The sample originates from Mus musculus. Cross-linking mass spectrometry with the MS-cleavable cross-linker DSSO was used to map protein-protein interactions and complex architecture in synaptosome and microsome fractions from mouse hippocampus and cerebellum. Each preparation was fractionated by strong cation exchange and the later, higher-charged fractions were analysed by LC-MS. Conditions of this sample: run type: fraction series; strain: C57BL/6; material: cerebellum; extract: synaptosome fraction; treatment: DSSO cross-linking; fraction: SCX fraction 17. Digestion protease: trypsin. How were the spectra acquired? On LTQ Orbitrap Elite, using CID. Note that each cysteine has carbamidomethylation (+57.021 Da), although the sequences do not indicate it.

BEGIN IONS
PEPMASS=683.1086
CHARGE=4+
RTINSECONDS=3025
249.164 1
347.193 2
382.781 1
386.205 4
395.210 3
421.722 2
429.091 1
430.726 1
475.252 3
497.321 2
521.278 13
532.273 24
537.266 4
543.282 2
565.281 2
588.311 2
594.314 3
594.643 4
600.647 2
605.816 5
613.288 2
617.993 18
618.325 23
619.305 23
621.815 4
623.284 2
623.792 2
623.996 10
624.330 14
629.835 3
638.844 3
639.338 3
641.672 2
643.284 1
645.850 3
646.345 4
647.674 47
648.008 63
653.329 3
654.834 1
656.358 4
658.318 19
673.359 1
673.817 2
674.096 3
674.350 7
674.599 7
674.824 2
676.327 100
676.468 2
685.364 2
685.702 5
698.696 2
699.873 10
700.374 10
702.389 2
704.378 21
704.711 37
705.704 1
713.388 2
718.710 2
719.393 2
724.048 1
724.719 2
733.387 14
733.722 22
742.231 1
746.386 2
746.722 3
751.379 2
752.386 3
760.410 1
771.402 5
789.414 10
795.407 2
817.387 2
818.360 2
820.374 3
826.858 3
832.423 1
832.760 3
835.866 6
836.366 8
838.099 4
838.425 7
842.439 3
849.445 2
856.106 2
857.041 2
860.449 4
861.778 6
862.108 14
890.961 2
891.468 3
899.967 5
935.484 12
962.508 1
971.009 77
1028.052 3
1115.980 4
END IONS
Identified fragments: y3+ at 347.193, y4+ at 475.252, y5+ at 532.273, y6+ at 619.305, y7+ at 676.327, y8+ at 789.414, y8++ at 395.210, y9+ at 860.449, y9++ at 430.726, b11++ at 565.281, b12++ at 621.815, b13++ at 699.873, b16++ at 849.445, b17++ at 899.967, b18++ at 935.484, b18+++ at 623.996, b19++ at 971.009, b19+++ at 647.674, b20+++ at 685.364, b21+++ at 704.378, b22+++ at 733.387, b23+++ at 752.386, b25+++ at 838.099, b26+++ at 861.778, y7-H2O+ at 658.318, y8-H2O+ at 771.402, y8-H2O++ at 386.205, y9-H2O+ at 842.439, y9-H2O++ at 421.722, b17-H2O++ at 890.961, PTTTAA internal at 543.282, b18+++ 13C at 624.330, b19+++ 13C at 648.008, b20+++ 13C at 685.702, b13++ 13C at 700.374, b21+++ 13C at 704.711, b22+++ 13C at 733.722, b26+++ 13C at 862.108, b17-H2O++ 13C at 891.468
What it could be:
- KANVTPQSSSELRPTTTAALGSGQEAK (secure, 99%)
PTMs: none
Elemental formula: C113H193N35O43
Matched intensity: 74%
Protein: 1-phosphatidylinositol 4,5-bisphosphate phosphodiesterase (Plcb4, Q91UZ1)
Location: 882-908
Taxon: Mus musculus
Observed mass: 2728.405 Da
Termini: one end was not made by the enzyme
Residues the ladder does not order: K1-E11, P14-T16